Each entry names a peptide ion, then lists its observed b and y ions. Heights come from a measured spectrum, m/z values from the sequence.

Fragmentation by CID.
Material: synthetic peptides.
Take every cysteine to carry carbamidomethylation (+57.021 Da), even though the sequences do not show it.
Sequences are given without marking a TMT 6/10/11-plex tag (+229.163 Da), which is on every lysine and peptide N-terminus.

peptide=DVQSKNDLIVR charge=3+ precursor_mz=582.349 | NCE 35
[175.119,6.0] [y1]
[274.187,2.0] [y2]
[345.197,12.0] [b1]
[387.271,2.0] [y3]
[444.266,4.0] [b2]
[500.355,59.0] [y4]
[508.811,6.0] [b5++]
[543.845,2.0] [y7++]
[565.832,6.0] [b6++]
[572.324,5.0] [b3]
[587.361,5.0] [y8++]
[615.382,5.0] [y5]
[623.346,100.0] [b7++]
[651.391,3.0] [y9++]
[659.356,1.0] [b4]
[679.888,50.0] [b8++]
[700.925,19.0] [y10++]
[729.425,3.0] [y6]
[736.430,36.0] [b9++]
[785.964,29.0] [b10++]
[1016.614,2.0] [b5]

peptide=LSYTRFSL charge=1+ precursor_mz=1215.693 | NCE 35
[343.254,5.7] [b1]
[430.286,26.1] [b2]
[522.303,6.8] [y4]
[593.350,42.0] [b3]
[623.351,10.2] [y5]
[694.397,36.4] [b4]
[786.414,20.5] [y6]
[850.498,100.0] [b5]
[873.446,21.6] [y7]
[997.567,28.4] [b6]
[1084.599,77.3] [b7]

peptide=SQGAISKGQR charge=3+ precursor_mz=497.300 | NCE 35
[175.119,13.0] [y1]
[303.178,2.0] [y2]
[317.202,6.0] [b1]
[359.232,4.0] [y4++]
[360.199,5.0] [y3]
[402.748,8.0] [y5++]
[445.261,10.0] [b2]
[459.290,9.0] [y6++]
[502.282,14.0] [b3]
[523.319,13.0] [y8++]
[565.850,46.0] [b7++]
[573.319,44.0] [b4]
[587.349,18.0] [y9++]
[594.361,25.0] [b8++]
[658.390,100.0] [b9++]
[686.403,11.0] [b5]
[773.435,3.0] [b6]
[804.489,4.0] [y5]
[917.573,2.0] [y6]
[1045.632,1.0] [y8]

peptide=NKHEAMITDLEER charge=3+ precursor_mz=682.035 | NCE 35
[273.648,1.0] [y4++]
[304.162,23.0] [y2]
[344.213,3.0] [b1]
[351.239,3.0] [b2++]
[381.685,1.0] [y6++]
[419.769,8.0] [b3++]
[433.204,1.0] [y3]
[484.290,27.0] [b4++]
[503.747,2.0] [y8++]
[519.808,28.0] [b5++]
[539.266,3.0] [y9++]
[546.288,46.0] [y4]
[585.329,32.0] [b6++]
[603.787,6.0] [y10++]
[641.871,31.0] [b7++]
[661.315,46.0] [y5]
[672.317,16.0] [y11++]
[692.395,5.0] [b8++]
[701.471,4.0] [b2]
[749.908,100.0] [b9++]
[762.363,12.0] [y6]
[806.450,19.0] [b10++]
[838.530,2.0] [b3]
[850.946,5.0] [y12++]
[870.971,56.0] [b11++]
[875.447,9.0] [y7]
[935.493,25.0] [b12++]
[967.573,2.0] [b4]
[1006.487,14.0] [y8]
[1038.610,1.0] [b5]
[1077.525,14.0] [y9]
[1206.567,10.0] [y10]
[1343.626,3.0] [y11]

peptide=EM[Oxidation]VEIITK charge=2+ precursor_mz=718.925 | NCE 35
[359.213,47.0] [b1]
[376.276,49.0] [y1]
[416.771,2.0] [y5++]
[477.323,100.0] [y2]
[506.248,21.0] [b2]
[590.407,82.0] [y3]
[605.317,30.0] [b3]
[703.492,86.0] [y4]
[734.359,46.0] [b4]
[832.534,74.0] [y5]
[847.443,57.0] [b5]
[931.603,44.0] [y6]
[960.527,57.0] [b6]
[1061.575,24.0] [b7]
[1078.638,27.0] [y7]

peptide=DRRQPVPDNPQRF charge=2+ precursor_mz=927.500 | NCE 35
[547.299,10.9] [y4]
[661.342,100.0] [y5]
[677.355,4.3] [y11++]
[755.405,87.0] [y12++]
[766.910,4.3] [b11++]
[776.369,2.2] [y6]
[844.961,63.0] [b12++]
[873.421,10.9] [y7]
[882.511,4.3] [b5]
[1069.542,4.3] [y9]
[1193.659,23.9] [b8]